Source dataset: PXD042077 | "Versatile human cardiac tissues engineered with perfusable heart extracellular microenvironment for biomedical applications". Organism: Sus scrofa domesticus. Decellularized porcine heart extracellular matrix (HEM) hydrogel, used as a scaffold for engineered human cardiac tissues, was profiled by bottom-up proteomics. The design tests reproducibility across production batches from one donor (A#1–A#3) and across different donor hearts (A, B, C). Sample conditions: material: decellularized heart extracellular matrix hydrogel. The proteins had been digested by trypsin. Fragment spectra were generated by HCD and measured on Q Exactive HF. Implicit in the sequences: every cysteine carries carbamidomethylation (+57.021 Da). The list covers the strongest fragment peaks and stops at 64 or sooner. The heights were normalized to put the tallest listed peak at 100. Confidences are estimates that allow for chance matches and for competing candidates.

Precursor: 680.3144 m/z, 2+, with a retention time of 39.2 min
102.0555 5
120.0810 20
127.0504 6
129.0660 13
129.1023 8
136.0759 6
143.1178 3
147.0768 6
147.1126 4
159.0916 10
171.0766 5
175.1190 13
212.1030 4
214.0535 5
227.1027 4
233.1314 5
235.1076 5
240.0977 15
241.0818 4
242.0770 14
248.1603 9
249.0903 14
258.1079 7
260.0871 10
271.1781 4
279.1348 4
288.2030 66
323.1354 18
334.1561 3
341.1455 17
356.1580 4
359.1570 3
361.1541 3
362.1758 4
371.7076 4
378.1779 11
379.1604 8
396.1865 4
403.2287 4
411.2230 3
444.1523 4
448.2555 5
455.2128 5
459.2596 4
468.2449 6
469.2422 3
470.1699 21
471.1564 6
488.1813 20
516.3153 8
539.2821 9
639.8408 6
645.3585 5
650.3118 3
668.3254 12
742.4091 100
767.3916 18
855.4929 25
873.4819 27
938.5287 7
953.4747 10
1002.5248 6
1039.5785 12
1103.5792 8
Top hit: GSDFWVEAGYTK - 99%
Modified residues: none
Elemental formula: C63H86N14O20
Monoisotopic mass: 1358.6143 Da
Share of listed intensity explained: 26%
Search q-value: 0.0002
Observed mass: 1358.614 Da
Peaks accounted for: 147.11 [y1] | 248.16 [y2] | 411.22 [y3] | 468.24 [y4] | 539.28 [y5] | 668.33 [y6] | 767.39 [y7] | 953.47 [y8] | 260.09 [b3] | 129.10 [y1-18] | 650.31 [y6-18] | 127.05 [b2-18] | 242.08 [b3-18] | 240.10 [int EAG-18] | 258.11 [int EAG] | 102.06 [imm. E] | 120.08 [imm. F] | 136.08 [imm. Y] | 159.09 [imm. W]